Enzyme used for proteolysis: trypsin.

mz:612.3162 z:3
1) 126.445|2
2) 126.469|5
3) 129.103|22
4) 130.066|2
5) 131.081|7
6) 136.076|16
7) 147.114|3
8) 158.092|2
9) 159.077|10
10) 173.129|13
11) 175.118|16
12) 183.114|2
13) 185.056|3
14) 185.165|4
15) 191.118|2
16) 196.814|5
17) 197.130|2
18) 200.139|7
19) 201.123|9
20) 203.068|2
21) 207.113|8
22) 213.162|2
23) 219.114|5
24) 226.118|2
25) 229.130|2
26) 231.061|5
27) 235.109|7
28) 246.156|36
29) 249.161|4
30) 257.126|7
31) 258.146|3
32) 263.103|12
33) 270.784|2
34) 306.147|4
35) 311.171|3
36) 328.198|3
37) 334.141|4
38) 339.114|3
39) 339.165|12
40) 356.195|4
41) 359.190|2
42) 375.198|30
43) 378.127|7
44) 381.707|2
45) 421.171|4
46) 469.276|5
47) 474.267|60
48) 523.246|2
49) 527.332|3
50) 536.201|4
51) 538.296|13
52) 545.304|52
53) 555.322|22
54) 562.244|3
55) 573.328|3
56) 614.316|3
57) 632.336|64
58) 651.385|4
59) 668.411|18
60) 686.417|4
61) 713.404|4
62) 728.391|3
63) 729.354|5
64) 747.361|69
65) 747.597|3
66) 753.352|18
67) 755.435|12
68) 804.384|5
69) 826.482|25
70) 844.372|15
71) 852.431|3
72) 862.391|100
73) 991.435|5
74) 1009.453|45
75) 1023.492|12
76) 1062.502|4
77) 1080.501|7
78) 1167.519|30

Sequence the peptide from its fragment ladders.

Precursor neutral mass is 1833.927 Da (m/z 612.3162, charge state 3+).

y-ion ladder, read starting at the C-terminus, from H2O plus a proton (19.018):
y1 175.118: +156.100 = R
y2 246.156: +71.038 = A
y3 375.198: +129.042 = E
y4 474.267: +99.069 = V
y5 545.304: +71.037 = A
y6 632.336: +87.032 = S
y7 747.361: +115.025 = D
y8 862.391: +115.030 = D
y9 1009.453: +147.062 = F
y10 1080.501: +71.048 = A
y11 1167.519: +87.018 = S
From the final y ion to the full peptide (MH+): 667.42 = an open gap

Series: b; read from: N-terminus; start: a proton (1.007):
b2 200.139: +199.132 = a gap that may be A + K (this step gives no order)
b3 328.198: +128.059 = Q
b5 555.322: +227.124 = a gap that may be A + R, or L/I + N, or Q + V (this step gives no order)
b6 668.411: +113.089 = L/I
b7 755.435: +87.024 = S
b8 826.482: +71.047 = A

So far the sequence reads <gap 199.132>Q<gap 227.124>LSAFDDSAVEAR, with masses in place of the unread parts. L is written for L/I.

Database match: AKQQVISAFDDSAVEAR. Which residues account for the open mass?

Gap 199.132 -> AK (199.132)
Gap 227.124 -> QV (227.127)
Whole peptide: calculated 1833.922 Da, measured 1833.927.

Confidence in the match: 0.98
Peak identities: internal-SA-CO at 131.081, y1-NH3 at 158.092, internal-SA at 159.077, internal-IS-CO at 173.129, y1 at 175.118, b2-NH3 at 183.114, internal-DS-H2O at 185.056, internal-VI-CO at 185.165, internal-AF-CO at 191.118, b2 at 200.139, internal-IS at 201.123, internal-DS at 203.068, internal-VI at 213.162, internal-AF at 219.114, y2-NH3 at 229.130, internal-DD at 231.061, internal-FD-CO at 235.109, y2 at 246.156, internal-QQ at 257.126, internal-SAV at 258.146, internal-FD at 263.103, internal-SAF at 306.147, b3-NH3 at 311.171, b3 at 328.198, internal-AFD at 334.141, internal-QQV at 356.195, y3 at 375.198, internal-FDD at 378.127, internal-SAFD at 421.171, internal-QQVI at 469.276, y4 at 474.267, a5 at 527.332, b5-NH3 at 538.296, y5 at 545.304, b5 at 555.322, y6-H2O at 614.316, y6 at 632.336, b6-NH3 at 651.385, b6 at 668.411, y7-H2O at 729.354, y7 at 747.361, b7 at 755.435, b8 at 826.482, y8-H2O at 844.372, y8 at 862.391, y9-H2O at 991.435, y9 at 1009.453, y10 at 1080.501, y11 at 1167.519